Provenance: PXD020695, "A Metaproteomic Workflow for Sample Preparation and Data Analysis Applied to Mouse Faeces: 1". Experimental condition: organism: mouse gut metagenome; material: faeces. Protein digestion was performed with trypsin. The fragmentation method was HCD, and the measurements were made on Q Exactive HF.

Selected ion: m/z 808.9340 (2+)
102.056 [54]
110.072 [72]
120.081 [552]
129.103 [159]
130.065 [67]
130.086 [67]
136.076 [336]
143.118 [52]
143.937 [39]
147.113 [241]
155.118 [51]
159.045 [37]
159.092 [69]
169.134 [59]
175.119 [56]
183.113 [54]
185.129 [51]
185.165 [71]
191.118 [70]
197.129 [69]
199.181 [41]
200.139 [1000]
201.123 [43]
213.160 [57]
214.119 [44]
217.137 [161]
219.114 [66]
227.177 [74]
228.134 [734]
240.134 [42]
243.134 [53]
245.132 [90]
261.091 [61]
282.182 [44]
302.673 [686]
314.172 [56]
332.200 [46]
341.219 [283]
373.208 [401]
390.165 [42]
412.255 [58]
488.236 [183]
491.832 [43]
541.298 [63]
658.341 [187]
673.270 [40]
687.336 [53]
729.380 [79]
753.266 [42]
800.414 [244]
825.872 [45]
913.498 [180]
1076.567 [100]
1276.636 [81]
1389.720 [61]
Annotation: Imm-E 102.056; y1-H2O 129.103; y1-NH3 130.086; Imm-Y 136.076; y1 147.113; LA internal 185.129; IL-CO internal 199.181; a2 200.139; IL internal 227.177; b2 228.134; LAE internal 314.172; b3 341.219; y3 373.208; b4 412.255; y4 488.236; b5 541.298; y6 658.341; b6-NH3 687.336; y7 729.380; y8 800.414; y9 913.498; y10 1076.567; y12 1276.636; y13 1389.720
Matches:
1. NILAEYLAAGIDPEK 99%
Formula: C73H117N17O24 | Calculated monoisotopic mass: 1615.8457 Da | Precursor mass error: +4.8 ppm | Observed mass: 1615.853 Da | Order not shown by the fragments: N1-I2, G10-I11, P13-E14